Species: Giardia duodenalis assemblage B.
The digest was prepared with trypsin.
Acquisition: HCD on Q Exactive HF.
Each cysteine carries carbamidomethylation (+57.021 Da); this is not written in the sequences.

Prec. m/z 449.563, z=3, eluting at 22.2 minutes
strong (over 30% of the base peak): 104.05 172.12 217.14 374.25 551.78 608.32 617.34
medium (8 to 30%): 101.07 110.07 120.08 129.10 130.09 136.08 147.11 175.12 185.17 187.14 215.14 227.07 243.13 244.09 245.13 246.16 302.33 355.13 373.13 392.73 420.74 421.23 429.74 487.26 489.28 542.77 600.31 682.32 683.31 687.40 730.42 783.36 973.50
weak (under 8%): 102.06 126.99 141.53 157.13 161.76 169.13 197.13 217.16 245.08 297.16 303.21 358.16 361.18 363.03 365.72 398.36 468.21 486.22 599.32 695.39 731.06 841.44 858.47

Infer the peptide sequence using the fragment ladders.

For precursor m/z 449.563 and charge 3+: neutral mass 1345.667 Da.

y series (read from the C-terminus; start 19.018, water plus a proton):
y1 147.11: +128.09 = K
y2 303.21: +156.10 = R
y3 374.25: +71.04 = A
y4 489.28: +115.03 = D
y5 617.34: +128.06 = Q
y6 730.42: +113.08 = L/I
y7 858.47: +128.05 = Q
y8 973.50: +115.03 = D
Between the last y ion and the whole peptide (MH+): 373.17 = residues not identified by this step

So far the sequence reads (373.17 Da)DQLQDARK, with masses in place of the unread parts. Leu and Ile weigh the same, so both are written L.

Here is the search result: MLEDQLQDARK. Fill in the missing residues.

373.17 Da is MLE, whose residues add up to 373.167.
Calculated mass 1345.666 Da; observed 1345.667 Da.

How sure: secure
Peaks accounted for: y1 = 147.11, y2 = 303.21, y3 = 374.25, y4 = 489.28, y5 = 617.34, y6 = 730.42, y6++ = 365.72, y7 = 858.47, y7++ = 429.74, y8 = 973.50, y8++ = 487.26, y9++ = 551.78, y10++ = 608.32, b2 = 245.13, y1-H2O = 129.10, y1-NH3 = 130.09, y5-H2O = 599.32, y5-NH3 = 600.31, y7-NH3 = 841.44, y7-H2O++ = 420.74, y7-NH3++ = 421.23, y9-H2O++ = 542.77, a2 = 217.14, internal LE-CO = 215.14, internal ED-H2O = 227.07, internal LE = 243.13, internal DQ = 244.09, internal ED = 245.08, internal EDQ-H2O = 355.13, internal LED = 358.16, internal EDQ = 373.13, internal LEDQ = 486.22, Imm-Q = 101.07, Imm-E = 102.06, Imm-M = 104.05